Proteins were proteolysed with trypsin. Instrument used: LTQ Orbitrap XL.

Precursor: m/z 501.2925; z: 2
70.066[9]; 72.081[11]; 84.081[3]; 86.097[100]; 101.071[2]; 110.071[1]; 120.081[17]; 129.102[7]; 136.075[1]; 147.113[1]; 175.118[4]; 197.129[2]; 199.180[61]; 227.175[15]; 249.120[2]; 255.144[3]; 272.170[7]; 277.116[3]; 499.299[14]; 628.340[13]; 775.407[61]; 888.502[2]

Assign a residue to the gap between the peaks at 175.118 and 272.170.
The gap equals 97.052 and corresponds to proline (P), which has a residue mass of 97.053.

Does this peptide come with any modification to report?
Nope.

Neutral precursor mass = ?
M = (m/z − 1.00728) × 2 = 1000.570 Da.

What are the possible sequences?
LIFENLPR (high, 99%)

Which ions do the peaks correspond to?
m/z 70.07: Imm-P
m/z 86.10: Imm-L/I
m/z 120.08: Imm-F
m/z 175.12: y1
m/z 199.18: a2
m/z 227.18: b2
m/z 249.12: int. FE-28
m/z 255.14: y2-17
m/z 272.17: y2
m/z 277.12: int. FE
m/z 499.30: y4
m/z 628.34: y5
m/z 775.41: y6

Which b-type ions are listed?
b2.

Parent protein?
C4-dicarboxylate ABC transporter (PP_3954, Q88FX3), residues 270 to 277.

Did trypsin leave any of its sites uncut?
The peptide contains none.

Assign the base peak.
At m/z 86.097 the ion is Imm-L/I, which denotes the immonium ion of leucine or isoleucine.